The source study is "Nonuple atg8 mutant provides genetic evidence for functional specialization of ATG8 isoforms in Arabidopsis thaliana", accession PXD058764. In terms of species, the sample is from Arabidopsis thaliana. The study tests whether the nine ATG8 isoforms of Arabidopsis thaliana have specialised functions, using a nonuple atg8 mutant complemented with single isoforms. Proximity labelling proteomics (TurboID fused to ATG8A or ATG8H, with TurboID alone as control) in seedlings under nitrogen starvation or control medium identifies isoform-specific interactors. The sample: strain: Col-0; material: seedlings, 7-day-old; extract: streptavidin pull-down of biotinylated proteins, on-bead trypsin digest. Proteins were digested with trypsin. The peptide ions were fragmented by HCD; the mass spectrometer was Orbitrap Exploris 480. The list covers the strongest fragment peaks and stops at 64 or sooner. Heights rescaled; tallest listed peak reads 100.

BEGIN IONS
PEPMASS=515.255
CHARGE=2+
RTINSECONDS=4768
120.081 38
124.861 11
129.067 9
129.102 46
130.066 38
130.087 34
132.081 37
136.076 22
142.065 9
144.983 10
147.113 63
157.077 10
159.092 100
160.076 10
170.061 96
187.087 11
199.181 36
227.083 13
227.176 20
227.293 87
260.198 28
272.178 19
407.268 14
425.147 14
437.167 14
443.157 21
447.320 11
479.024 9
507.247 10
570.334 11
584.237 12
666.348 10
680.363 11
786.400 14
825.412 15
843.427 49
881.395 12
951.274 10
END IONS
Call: WGTDYFIK
Confidence in the match: 0.75
Other contenders: WGTDYFLK - 0.20
Mass alone cannot separate the I and L versions.
Observed mass: 1028.495 Da
Labelled peaks (best match):
immonium F: 120.081
y1-18: 129.102
y1-17: 130.087
immonium Y: 136.076
y1: 147.113
immonium W: 159.092
y2: 260.198
y3: 407.268
GTDY internal: 437.167
y4: 570.334
y6: 786.400
y7-18: 825.412
y7: 843.427